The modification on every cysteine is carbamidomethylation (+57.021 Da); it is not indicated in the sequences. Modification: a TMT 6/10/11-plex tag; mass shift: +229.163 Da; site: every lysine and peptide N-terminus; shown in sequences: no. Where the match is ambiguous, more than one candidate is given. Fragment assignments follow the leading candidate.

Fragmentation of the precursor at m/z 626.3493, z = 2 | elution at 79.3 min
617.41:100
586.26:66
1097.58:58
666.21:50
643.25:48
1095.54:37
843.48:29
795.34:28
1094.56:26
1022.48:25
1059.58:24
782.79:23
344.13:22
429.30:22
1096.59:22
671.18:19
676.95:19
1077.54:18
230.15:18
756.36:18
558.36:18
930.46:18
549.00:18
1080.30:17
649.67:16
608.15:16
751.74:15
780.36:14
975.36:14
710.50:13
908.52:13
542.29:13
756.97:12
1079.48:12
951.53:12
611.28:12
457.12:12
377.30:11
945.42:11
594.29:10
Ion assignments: [(666.21, "y(6)"), (795.34, "y(7)"), (908.52, "y(8)"), (344.13, "b(1)"), (457.12, "b(2)"), (586.26, "b(3)"), (643.25, "b(4)"), (756.36, "b(5)"), (843.48, "b(6)"), (930.46, "b(7)"), (1077.54, "b(8)"), (1059.58, "b(8)-H2O"), (429.30, "a(2)"), (558.36, "a(3)"), (617.41, "prec-H2O²⁺")]
Top candidate: NLQ(+0.98)GISSFR (prob. 0.99)
PTMs: deamidation on Q3; Calculated monoisotopic mass: 1250.6822 Da; Species: Homo sapiens; Measured neutral mass: 1250.684 Da

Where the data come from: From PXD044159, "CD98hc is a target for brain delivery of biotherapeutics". The sample analysed here came from Homo sapiens. Digest: trypsin. Fragmentation: CID; instrument: Orbitrap Fusion. Expect fragment mass errors of up to 0.5 m/z.